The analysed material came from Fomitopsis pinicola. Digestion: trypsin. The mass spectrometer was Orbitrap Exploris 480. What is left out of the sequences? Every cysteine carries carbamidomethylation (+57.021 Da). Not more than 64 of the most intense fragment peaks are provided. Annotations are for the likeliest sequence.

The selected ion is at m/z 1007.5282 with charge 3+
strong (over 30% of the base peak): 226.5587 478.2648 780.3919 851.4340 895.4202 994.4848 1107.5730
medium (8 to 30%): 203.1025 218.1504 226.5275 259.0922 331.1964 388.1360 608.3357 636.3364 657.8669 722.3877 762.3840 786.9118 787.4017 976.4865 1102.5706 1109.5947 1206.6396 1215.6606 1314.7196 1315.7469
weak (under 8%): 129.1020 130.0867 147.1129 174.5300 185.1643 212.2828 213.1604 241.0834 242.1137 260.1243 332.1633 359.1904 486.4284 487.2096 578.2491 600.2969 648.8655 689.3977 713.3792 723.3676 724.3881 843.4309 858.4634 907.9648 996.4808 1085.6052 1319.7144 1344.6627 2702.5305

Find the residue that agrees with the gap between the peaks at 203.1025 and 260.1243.
gap=57.0218; residue=glycine (G); residue mass=57.0215

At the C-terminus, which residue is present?
Lysine, written K.

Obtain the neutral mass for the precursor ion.
Neutral mass: 3019.563 Da; formula: (m/z − 1.00728) × 3.

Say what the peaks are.
147.1129: y1 +K, 218.1504: y2 +A, 478.2648: y4 +PY, 636.3364: y6 +GT, 723.3676: y7 +S, 780.3919: y8 +G, 895.4202: y9 +D, 994.4848: y10 +V, 1107.5730: y11 +L, 1206.6396: y12 +V, 1319.7144: y13 +I, 203.1025: b2 +TT, 260.1243: b3 +G, 359.1904: b4 +V, 1102.5706: b11, 1215.6606: b12 +L, 608.3357: b12++, 1314.7196: b13 +V, 657.8669: b13++, 722.3877: b14++ +E, 786.9118: b15++ +E, 851.4340: b16++ +E, 907.9648: b17++ +I, 129.1020: y1-H2O, 130.0867: y1-NH3, 762.3840: y8-H2O, 976.4865: y10-H2O, 242.1137: b3-H2O, 648.8655: b13-H2O++, 713.3792: b14-H2O++, 331.1964: a4, 185.1643: int. LV-CO, 213.1604: int. LV, 241.0834: int. EE-H2O, 259.0922: int. EE, 332.1633: int. PYA, 388.1360: int. EEE

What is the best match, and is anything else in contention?
TTGVTENKTGLLVEEEIVLVDGSGTPYAK [0.99]

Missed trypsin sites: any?
The count is 1, after K8.

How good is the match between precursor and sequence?
The calculated value is m/z 1007.5273, and the resulting error is +0.9 ppm.

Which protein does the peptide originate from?
Uncharacterized protein (FOMPIDRAFT_1026592, S8DQ12, Fomitopsis schrenkii), residues 120 to 148 (shared; other genes: 1).

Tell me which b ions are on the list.
b2, b3, b4, b11, b12, b13, b14, b15, b16 and b17.